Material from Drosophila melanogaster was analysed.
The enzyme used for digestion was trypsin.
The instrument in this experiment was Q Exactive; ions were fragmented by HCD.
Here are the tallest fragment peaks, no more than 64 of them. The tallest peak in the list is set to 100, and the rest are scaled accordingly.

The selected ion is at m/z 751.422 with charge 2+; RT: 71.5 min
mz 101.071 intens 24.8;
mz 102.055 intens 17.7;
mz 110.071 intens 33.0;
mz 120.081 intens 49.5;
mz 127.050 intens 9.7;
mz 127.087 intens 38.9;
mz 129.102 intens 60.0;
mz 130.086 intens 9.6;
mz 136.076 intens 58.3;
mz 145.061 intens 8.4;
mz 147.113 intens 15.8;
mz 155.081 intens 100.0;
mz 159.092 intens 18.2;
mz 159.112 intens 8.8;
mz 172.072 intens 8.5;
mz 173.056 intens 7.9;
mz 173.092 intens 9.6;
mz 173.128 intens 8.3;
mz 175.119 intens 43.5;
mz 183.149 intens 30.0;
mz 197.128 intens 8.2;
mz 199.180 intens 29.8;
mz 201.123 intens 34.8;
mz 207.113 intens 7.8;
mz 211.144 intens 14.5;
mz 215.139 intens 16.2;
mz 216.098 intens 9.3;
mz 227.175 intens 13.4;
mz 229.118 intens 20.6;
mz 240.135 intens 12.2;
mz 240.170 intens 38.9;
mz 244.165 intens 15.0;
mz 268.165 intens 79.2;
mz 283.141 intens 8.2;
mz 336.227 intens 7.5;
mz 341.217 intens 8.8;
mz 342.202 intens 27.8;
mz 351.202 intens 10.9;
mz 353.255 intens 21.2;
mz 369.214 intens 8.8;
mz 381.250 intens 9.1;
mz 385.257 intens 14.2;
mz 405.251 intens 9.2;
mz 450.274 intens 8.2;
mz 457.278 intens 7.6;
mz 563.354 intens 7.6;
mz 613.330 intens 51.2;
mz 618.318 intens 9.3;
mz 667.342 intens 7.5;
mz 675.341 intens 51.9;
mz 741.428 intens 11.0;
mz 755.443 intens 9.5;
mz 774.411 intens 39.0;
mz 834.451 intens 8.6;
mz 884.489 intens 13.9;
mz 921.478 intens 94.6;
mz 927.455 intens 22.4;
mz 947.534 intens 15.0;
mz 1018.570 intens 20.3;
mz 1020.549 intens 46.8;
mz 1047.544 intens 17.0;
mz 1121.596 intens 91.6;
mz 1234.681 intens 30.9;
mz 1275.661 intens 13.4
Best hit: GPIITVFVGNISER
Posterior probability: 99%
PTMs: none | Chemical formula: C68H112N18O20 | Calculated mass: 1500.8300 Da | Bond coverage: 9 of 13 | Protein: BcDNA.LD23634 (BcDNA.LD23634, Q9V3Y5) | Organism: Drosophila melanogaster | Order not shown by the fragments: G1-P2, N10-E13
Interpreted peaks: 155.081 is b2, 921.478 is y8, 1121.596 is y10, 268.165 is b3, 675.341 is y6, 120.081 is imm. F, 1020.549 is y9, 175.119 is y1, 774.411 is y7, 240.170 is a3, 127.087 is a2, 201.123 is internal-TV, 1234.681 is y11, 183.149 is internal-PI-CO, 199.180 is internal-II-CO, 353.255 is a4, 102.055 is imm. E, 215.139 is internal-IT, 211.144 is internal-PI, 227.175 is internal-II, 618.318 is y5, 381.250 is b4, 172.072 is internal-GN, 173.128 is internal-TV-CO, 197.128 is internal-IT-H2O, 563.354 is b6-H2O